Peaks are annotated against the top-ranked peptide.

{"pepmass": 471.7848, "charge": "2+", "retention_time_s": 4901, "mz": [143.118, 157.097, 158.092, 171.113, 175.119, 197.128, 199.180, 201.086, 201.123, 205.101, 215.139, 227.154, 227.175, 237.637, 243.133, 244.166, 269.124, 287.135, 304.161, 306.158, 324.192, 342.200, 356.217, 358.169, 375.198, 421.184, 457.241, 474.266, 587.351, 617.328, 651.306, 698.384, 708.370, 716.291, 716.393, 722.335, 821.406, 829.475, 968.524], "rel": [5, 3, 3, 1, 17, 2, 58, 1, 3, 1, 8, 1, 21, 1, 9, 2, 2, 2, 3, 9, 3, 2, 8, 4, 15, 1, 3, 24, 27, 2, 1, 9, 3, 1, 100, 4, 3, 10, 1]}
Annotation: y1 = 175.119 | y2 = 304.161 | y3 = 375.198 | y4 = 474.266 | y4^2+ = 237.637 | y5 = 587.351 | y6 = 716.393 | y7 = 829.475 | b2 = 227.175 | b3 = 356.217 | y1-NH3 = 158.092 | y2-NH3 = 287.135 | y3-NH3 = 358.169 | y4-NH3 = 457.241 | y6-H2O = 698.384 | a2 = 199.180 | int VA-CO = 143.118 | int VA = 171.113 | int AE = 201.086 | int LE-CO = 215.139 | int LE = 243.133 | int EIV-H2O = 324.192 | int EIV = 342.200
First choice: LLEIVAER, 99%
Elemental formula: C42H75N11O13; Calculated monoisotopic mass: 941.5546 Da; Mass error: +0.5 ppm; Matched intensity: 89%; Bond coverage: 7 of 7; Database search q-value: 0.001; Source protein: Translation initiation factor 2 subunit alpha (MMINT_05610, R9T4S2)

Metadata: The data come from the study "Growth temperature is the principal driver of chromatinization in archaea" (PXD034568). Recorded for this sample: organism: Methanomassiliicoccus luminyensis; strain: DSM 25720; material: cells; extract: whole cell extract; time: 10 days growth. Enzymatic digestion was performed using trypsin. Fragmentation by HCD; spectra measured on Q Exactive.